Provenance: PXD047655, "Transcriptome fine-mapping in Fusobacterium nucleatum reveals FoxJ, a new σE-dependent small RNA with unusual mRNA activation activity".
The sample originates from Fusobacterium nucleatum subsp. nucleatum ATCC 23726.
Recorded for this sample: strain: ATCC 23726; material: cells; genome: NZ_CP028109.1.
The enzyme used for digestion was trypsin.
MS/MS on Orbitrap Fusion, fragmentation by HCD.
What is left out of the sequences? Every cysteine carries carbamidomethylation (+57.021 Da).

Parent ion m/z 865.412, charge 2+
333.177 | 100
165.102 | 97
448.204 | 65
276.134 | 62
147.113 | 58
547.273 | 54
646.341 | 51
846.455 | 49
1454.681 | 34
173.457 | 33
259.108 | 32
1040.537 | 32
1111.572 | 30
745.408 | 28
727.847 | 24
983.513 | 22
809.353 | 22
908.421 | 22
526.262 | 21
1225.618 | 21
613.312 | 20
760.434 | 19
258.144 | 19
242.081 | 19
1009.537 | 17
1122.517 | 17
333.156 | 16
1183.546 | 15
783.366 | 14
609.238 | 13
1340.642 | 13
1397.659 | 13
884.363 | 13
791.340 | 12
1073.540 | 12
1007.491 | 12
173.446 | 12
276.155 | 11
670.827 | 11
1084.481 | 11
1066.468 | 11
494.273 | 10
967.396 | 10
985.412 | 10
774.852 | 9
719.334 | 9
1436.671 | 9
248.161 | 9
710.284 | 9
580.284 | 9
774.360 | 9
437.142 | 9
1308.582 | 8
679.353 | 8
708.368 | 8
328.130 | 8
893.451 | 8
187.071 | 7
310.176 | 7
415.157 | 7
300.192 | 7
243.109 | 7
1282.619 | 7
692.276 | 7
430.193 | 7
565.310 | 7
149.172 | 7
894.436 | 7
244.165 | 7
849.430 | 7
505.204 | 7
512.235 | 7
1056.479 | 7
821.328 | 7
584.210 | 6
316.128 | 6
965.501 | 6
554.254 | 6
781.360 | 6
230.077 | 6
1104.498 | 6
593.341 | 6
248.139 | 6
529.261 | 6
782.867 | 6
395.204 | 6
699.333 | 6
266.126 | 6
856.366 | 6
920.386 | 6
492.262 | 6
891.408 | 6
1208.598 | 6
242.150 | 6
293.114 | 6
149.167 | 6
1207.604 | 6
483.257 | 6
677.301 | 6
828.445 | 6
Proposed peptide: FQGGN(deam)NAGHTVVVDGEK, 0.99
Modifications: deamidation on N5; Elemental formula: C73H112N22O27; Theoretical neutral mass: 1728.8067 Da; Intensity explained: 57%; Backbone bonds with an ion: 15 of 16; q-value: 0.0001; From protein: Adenylosuccinate synthetase (purA, P58793); Organism: Fusobacterium nucleatum
What each peak is:
m/z 147.113: y1
m/z 276.155: y2
m/z 333.177: y3
m/z 448.204: y4
m/z 547.273: y5
m/z 646.341: y6
m/z 745.408: y7
m/z 846.455: y8
m/z 983.513: y9
m/z 492.262: y9^2
m/z 1040.537: y10
m/z 1111.572: y11
m/z 1225.618: y12
m/z 613.312: y12^2
m/z 1340.642: y13
m/z 670.827: y13^2
m/z 276.134: b2
m/z 333.156: b3
m/z 505.204: b5
m/z 884.363: b9
m/z 985.412: b10
m/z 1084.481: b11
m/z 1183.546: b12
m/z 1282.619: b13
m/z 258.144: y2-H2O
m/z 430.193: y4-H2O
m/z 529.261: y5-H2O
m/z 828.445: y8-H2O
m/z 965.501: y9-H2O
m/z 483.257: y9-H2O^2
m/z 1207.604: y12-H2O
m/z 1208.598: y12-NH3
m/z 782.867: y16-H2O^2
m/z 259.108: b2-NH3
m/z 316.128: b3-NH3
m/z 967.396: b10-H2O
m/z 1066.468: b11-H2O
m/z 248.139: a2
m/z 856.366: a9
m/z 1056.479: a11
m/z 187.071: int GE
m/z 230.077: int N(deam)N
m/z 243.109: int QGG
m/z 266.126: int AGH
m/z 300.192: int TVV
m/z 395.204: int GHTV